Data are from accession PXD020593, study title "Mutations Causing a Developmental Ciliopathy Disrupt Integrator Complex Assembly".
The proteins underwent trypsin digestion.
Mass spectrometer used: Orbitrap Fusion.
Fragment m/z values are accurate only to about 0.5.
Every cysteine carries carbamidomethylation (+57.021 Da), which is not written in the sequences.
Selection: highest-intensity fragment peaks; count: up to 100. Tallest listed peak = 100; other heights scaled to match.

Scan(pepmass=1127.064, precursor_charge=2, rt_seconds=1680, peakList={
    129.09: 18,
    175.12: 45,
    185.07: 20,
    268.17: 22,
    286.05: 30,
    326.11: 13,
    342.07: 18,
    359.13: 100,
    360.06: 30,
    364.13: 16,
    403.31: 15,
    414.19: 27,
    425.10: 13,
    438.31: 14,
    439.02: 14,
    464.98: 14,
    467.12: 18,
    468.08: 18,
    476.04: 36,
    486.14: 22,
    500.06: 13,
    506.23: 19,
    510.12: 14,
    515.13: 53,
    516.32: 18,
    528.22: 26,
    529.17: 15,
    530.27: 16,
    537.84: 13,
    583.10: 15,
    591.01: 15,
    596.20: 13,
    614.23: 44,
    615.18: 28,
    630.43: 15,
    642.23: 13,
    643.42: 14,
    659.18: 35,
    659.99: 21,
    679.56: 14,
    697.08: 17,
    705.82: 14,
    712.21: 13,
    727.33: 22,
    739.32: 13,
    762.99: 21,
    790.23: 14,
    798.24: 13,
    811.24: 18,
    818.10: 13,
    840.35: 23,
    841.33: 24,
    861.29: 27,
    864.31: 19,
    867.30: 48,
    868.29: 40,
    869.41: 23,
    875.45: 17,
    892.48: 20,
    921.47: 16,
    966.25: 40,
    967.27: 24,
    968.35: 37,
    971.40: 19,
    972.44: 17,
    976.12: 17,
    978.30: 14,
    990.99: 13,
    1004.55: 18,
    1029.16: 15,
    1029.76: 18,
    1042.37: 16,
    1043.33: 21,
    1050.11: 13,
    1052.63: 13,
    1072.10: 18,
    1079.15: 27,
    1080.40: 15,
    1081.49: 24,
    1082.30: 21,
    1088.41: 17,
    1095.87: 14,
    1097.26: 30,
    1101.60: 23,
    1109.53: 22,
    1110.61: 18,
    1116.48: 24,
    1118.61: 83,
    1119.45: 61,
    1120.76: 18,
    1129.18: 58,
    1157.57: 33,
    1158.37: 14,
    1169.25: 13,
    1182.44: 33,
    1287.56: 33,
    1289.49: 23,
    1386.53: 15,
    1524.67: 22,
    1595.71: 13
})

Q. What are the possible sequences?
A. PSTQNMAHVMNAMLIVGVPSR
Confidence: 0.99

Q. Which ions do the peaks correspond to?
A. y1 175.12, b2 185.07, b3-H2O 268.17, b3 286.05, y3-NH3 342.07, y3 359.13, y3 M+1 360.06, b4 414.19, a5 500.06, b5-H2O 510.12, y5 515.13, y5 M+1 516.32, b5 528.22, y6-H2O 596.20, y6 614.23, b6-NH3 642.23, b6 659.18, b7-H2O 712.21, y7 727.33, y8 840.35, b8 867.30, b9 966.25, b9 M+1 967.27, y9 971.40, y10 1042.37, b10-NH3 1080.40, b10 1097.26, y12 1287.56, y13 1386.53